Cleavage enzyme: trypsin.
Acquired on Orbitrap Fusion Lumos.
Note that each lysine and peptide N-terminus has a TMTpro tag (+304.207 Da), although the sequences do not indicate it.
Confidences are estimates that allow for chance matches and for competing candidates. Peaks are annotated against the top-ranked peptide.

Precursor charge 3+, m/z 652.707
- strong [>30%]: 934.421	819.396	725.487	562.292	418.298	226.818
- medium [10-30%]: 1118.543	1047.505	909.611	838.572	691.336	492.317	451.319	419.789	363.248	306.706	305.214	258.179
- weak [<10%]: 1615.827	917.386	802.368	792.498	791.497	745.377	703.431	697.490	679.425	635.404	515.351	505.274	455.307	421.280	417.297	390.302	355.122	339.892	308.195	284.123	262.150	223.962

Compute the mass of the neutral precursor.
1955.099 Da; that is (m/z − 1.00728) times 3.

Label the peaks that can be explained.
262.150 = y2, 305.214 = cleaved tag, 308.195 = int. PPL, 390.302 = a1, 418.298 = b1, 421.280 = int. PPLI, 492.317 = int. PPLIA, 505.274 = y5, 515.351 = b2, 562.292 = y6, 691.336 = y7, 697.490 = a4, 725.487 = b4, 802.368 = y8-NH3, 819.396 = y8, 838.572 = b5, 909.611 = b6, 917.386 = y9-NH3, 934.421 = y9, 1047.505 = y10, 1118.543 = y11

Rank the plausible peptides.
LPPLIAIDQEGGSVSR, 0.99

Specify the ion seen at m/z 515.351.
You are looking at b2 at m/z 515.351, which corresponds to the first 2 residues (LP), charge 1+.

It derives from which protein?
beta-N-acetylhexosaminidase (Bd3895, Q6MGM9), residues 111 to 126.

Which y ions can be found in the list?
y2, y5, y6, y7, y8, y9, y10 and y11.

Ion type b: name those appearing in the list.
b1, b2, b4, b5 and b6.